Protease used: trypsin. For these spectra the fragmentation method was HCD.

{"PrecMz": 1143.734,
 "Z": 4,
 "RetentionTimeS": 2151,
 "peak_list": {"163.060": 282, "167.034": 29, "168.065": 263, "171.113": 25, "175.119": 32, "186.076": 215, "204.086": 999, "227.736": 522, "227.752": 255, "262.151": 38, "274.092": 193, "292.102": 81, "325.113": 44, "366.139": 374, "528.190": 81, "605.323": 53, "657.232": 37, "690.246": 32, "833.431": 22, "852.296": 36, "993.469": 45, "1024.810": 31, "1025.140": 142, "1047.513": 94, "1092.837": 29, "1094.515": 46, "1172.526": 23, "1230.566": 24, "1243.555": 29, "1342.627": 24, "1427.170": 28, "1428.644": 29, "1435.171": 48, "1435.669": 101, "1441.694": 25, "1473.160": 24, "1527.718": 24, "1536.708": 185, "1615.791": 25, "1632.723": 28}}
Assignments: 168.065 = HexNAc-2H2O oxonium, 171.113 = b2, 175.119 = y1, 186.076 = HexNAc-H2O oxonium, 204.086 = HexNAc oxonium, 262.151 = y2, 366.139 = HexHexNAc oxonium, 528.190 = Hex2HexNAc oxonium, 605.323 = y5, 833.431 = y7, 993.469 = y8, 1024.810 = Y1 3+, 1094.515 = y9, 1172.526 = b11, 1243.555 = b12, 1342.627 = b13, 1428.644 = y12, 1435.171 = Y0 2+, 1435.669 = Y0 2+ 13C, 1441.694 = b14, 1527.718 = y13, 1536.708 = Y1 2+
Peptide candidates:
1. GIASLTM[+15.9949]DTHEAVVGNYTC[+57.0215]EVTELSR with an N-glycan of about 1703 Da, composition not settled, probability 90%